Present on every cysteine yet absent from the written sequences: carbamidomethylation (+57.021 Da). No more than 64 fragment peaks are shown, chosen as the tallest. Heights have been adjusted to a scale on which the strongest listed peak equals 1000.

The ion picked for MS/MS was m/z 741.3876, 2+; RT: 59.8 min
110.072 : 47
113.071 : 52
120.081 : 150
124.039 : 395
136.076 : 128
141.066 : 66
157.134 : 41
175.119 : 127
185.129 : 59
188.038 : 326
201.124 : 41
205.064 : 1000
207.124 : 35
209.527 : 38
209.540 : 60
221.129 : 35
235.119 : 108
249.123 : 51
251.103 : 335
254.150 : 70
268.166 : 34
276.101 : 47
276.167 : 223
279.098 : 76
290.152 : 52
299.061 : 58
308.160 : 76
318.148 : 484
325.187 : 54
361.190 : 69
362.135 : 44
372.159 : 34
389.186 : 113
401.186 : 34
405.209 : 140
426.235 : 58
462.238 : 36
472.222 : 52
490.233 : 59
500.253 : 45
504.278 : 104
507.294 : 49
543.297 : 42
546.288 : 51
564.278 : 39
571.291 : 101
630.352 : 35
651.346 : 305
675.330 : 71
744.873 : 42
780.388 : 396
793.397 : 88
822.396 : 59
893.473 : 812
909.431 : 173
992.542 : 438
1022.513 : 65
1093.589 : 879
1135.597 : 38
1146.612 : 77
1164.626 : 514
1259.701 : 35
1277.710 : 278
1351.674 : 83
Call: GM(+15.99)LATVLEFVETR - secure, 99%
PTMs: oxidation on M2
Elemental formula: C65H108N16O21S
Precursor mass error: +0.7 ppm
Share of listed intensity explained: 71%
Source protein: N-Formylglutamate amidohydrolase (hutG1, Q0K7D3)
Precursor neutral mass: 1480.761 Da
Interpreted peaks:
immonium F 120.081
b2-CH4SO+ 141.066
int LA-CO 157.134
y1+ 175.119
int LA 185.129
int TV 201.124
b2+ 205.064
b3-CH4SO+ 254.150
y2+ 276.167
a3+ 290.152
b3+ 318.148
b4-CH4SO+ 325.187
a4+ 361.190
b4+ 389.186
y3+ 405.209
b5-CH4SO+ 426.235
a5+ 462.238
b5-H2O+ 472.222
b5+ 490.233
y4+ 504.278
b6-H2O+ 571.291
y11-H2O++ 630.352
y5+ 651.346
y6+ 780.388
y7+ 893.473
y8+ 992.542
y9+ 1093.589
y10-H2O+ 1146.612
y10+ 1164.626
y11-H2O+ 1259.701
y11+ 1277.710

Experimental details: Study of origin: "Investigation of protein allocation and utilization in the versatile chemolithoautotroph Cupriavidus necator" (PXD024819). Taxonomy: Cupriavidus necator H16. Sample details: strain: H16 (DSM 428); genome: GCA_000009285.2; material: whole cells; setting: chemostat steady state; medium: minimal medium, ammonium limitation (fructose carbon source); dilution rate: 0.25 per hour. The digesting enzyme was trypsin. The mass spectrometer used was Q Exactive HF, with HCD as the fragmentation method.